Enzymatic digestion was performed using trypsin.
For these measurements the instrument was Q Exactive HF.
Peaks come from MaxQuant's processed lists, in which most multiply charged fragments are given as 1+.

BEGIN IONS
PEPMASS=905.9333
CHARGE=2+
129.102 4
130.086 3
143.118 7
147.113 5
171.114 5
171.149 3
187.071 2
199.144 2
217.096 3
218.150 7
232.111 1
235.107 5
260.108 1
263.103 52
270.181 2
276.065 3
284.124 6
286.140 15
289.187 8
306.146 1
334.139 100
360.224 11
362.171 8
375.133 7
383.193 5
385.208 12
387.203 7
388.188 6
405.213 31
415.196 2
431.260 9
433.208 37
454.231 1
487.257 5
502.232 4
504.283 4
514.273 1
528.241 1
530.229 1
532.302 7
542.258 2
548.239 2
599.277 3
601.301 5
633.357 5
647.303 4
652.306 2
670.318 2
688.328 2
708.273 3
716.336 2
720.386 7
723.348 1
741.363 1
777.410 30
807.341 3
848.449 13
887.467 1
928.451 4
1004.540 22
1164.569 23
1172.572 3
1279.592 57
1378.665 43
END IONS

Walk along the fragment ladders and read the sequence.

At charge 2+, a precursor m/z of 905.9333 gives a neutral mass of 1809.852 Da.

y-ion ladder, read starting at the C-terminus, from H2O plus a proton (19.018):
y1 147.113: +128.095 = K
y2 218.150: +71.037 = A
y3 289.187: +71.037 = A
y4 360.224: +71.037 = A
y5 431.260: +71.036 = A
y7 633.357: +202.097 = maybe A + M, or T + T; order not shown
y8 720.386: +87.029 = S
y9 777.410: +57.024 = G
y10 848.449: +71.039 = A
y? 1004.540: +156.091 = maybe R, or G + V; order not shown
y? 1164.569: +160.029 = C(+57.02)
y? 1279.592: +115.023 = D
y? 1378.665: +99.073 = V
Last y ion to whole peptide (MH+): 432.19 = a gap, left open

b series | from N-terminus | start H+ (1.007):
b2 263.103: +262.096 = maybe D + F, or M + M; order not shown
b3 334.139: +71.036 = A
b4 433.208: +99.069 = V
b6 647.303: +214.095 = maybe D + V; order not shown
b7 807.341: +160.038 = C(+57.02)

From these steps alone: [gap 262.096]AVVDC[+57.0215][gap 156.091]AGS[gap 202.097]AAAAK.

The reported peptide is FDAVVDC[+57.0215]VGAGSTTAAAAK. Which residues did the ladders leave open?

Gap 262.096 -> FD (262.095)
Gap 156.091 -> VG (156.090)
Gap 202.097 -> TT (202.095)
Peptide mass: 1809.857 Da (calculated).

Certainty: almost certain
Identified fragments: 129.102 is y1-H2O+ | 130.086 is y1-NH3+ | 143.118 is int(AV-CO) | 147.113 is y1+ | 171.114 is int(AV) | 171.149 is int(VV-CO) | 187.071 is int(DA) | 199.144 is int(VV) | 218.150 is y2+ | 232.111 is int(C[+57.0215]V-CO) | 235.107 is a2+ | 260.108 is int(C[+57.0215]V) | 263.103 is b2+ | 270.181 is int(AVV) | 276.065 is int(DC[+57.0215]) | 286.140 is int(DAV) | 289.187 is y3+ | 306.146 is a3+ | 334.139 is b3+ | 360.224 is y4+ | 375.133 is int(VDC[+57.0215]) | 385.208 is int(DAVV) | 405.213 is a4+ | 415.196 is b4-H2O+ | 431.260 is y5+ | 433.208 is b4+ | 633.357 is y7+ | 647.303 is b6+ | 720.386 is y8+ | 777.410 is y9+ | 807.341 is b7+ | 848.449 is y10+ | 1004.540 is y12+ | 1164.569 is y13+ | 1279.592 is y14+ | 1378.665 is y15+